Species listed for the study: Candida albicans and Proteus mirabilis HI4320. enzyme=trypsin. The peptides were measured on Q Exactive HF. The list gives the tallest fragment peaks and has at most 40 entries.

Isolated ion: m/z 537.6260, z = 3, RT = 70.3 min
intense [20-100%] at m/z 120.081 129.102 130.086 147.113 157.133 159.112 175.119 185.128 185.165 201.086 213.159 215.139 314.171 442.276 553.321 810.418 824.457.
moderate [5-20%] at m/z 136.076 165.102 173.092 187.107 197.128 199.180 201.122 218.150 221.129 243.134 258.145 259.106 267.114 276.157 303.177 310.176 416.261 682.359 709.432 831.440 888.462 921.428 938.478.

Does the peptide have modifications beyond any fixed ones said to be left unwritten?
No, none to report.

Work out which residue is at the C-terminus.
Arginine, R.

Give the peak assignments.
120.08 imm F, 175.12 y(1), 185.17 a(2), 213.16 b(2), 303.18 y(2), 314.17 int. LAE, 416.26 y(3), 553.32 y(4), 682.36 y(5), 810.42 y(6), 938.48 y(7)

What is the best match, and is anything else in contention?
VLLAEFQQEHLQR (prob. 99%)

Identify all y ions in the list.
y1, y2, y3, y4, y5, y6 and y7.

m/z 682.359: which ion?
m/z: 682.359 | Ion: y(5) | Description: the last 5 residues (EHLQR), charge 1+

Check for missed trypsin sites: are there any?
No missed cleavages.

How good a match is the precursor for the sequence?
Theoretical m/z = 537.6265, thus error = -0.9 ppm.